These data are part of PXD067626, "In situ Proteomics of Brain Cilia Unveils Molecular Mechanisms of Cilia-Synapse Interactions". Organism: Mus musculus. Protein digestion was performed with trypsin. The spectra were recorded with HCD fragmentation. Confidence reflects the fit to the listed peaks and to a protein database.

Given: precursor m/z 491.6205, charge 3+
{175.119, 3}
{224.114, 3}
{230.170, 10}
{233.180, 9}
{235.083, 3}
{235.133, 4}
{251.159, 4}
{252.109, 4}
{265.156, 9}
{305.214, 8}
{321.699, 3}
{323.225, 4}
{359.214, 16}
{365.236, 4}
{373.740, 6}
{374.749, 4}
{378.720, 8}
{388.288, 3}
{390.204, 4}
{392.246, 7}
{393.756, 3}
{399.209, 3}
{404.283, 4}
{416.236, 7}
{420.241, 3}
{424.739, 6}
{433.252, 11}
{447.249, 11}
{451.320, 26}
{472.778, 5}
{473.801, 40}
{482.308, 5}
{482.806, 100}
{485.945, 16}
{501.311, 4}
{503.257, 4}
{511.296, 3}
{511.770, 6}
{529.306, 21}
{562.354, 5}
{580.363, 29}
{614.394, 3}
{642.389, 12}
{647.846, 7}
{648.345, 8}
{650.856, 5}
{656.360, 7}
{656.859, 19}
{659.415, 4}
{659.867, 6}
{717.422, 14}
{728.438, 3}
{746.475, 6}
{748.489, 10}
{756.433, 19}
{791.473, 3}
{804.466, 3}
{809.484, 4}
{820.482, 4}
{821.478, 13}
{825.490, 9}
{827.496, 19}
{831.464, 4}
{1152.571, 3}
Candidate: [+304.2071]-SHLNHEK[+304.2071]
ID confidence: very strong
Backbone bonds with an ion: 6 of 6; Protein: NADP-dependent malic enzyme, mitochondrial (Me3, Q8BMF3); Taxon: Mus musculus; Measured neutral mass: 1471.840 Da; Residues whose order the peaks leave open: none
Explained peaks: 265.156 b2^2+, 305.214 tag ion, 321.699 b3^2+, 359.214 y3^2+, 378.720 b4^2+, 392.246 b1, 416.236 y4^2+, 447.249 b5^2+, 451.320 y1, 472.778 y5^2+, 485.945 parent-NH3^3+, 501.311 a2, 503.257 b6-NH3^2+, 511.296 b2-H2O, 511.770 b6^2+, 529.306 b2, 562.354 y2-H2O, 580.363 y2, 614.394 a3, 642.389 b3, 717.422 y3, 728.438 a4, 756.433 b4, 831.464 y4